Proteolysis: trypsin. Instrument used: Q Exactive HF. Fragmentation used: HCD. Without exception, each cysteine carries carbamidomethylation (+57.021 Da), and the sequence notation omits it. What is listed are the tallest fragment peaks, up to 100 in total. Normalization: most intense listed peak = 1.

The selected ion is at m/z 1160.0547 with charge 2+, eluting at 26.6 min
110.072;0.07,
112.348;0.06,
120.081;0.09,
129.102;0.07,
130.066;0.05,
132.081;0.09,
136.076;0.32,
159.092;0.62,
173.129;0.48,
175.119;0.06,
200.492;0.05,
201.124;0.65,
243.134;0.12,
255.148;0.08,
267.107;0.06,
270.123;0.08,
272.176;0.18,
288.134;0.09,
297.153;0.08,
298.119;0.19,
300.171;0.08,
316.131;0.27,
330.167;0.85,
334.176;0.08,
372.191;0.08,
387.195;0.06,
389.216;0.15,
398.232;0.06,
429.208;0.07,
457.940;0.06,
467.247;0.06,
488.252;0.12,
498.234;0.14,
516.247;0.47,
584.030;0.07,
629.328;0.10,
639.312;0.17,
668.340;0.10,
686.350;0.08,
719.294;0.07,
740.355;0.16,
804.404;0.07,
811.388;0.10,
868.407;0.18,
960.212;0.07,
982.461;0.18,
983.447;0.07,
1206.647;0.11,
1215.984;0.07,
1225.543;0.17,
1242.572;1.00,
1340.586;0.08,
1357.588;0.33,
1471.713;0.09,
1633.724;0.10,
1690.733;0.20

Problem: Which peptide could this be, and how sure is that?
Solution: SLEWIGYIDPYNGGTTYNQK (prob. 99%)

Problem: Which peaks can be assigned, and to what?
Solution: 389.216 is y3+, 811.388 is y7+, 868.407 is y8+, 982.461 is y9+, 1242.572 is y11+, 1357.588 is y12+, 1633.724 is y14+, 201.124 is b2+, 330.167 is b3+, 516.247 is b4+, 629.328 is b5+, 686.350 is b6+, 129.102 is y1-H2O+, 372.191 is y3-NH3+, 1225.543 is y11-NH3+, 1340.586 is y12-NH3+, 498.234 is b4-H2O+, 668.340 is b6-H2O+, 173.129 is a2+, 488.252 is a4+, 243.134 is int. LE, 272.176 is int. WI-CO, 288.134 is int. EW-CO, 298.119 is int. EW-H2O, 300.171 is int. WI, 316.131 is int. EW, 334.176 is int. IGY, 136.076 is imm(Y), 159.092 is imm(W)

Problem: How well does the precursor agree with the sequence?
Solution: We calculate m/z 1160.0500, so the error is +4.0 ppm.

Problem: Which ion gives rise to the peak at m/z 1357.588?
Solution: For m/z 1357.588, the assignment is y12+: the last 12 residues (DPYNGGTTYNQK), charge 1+.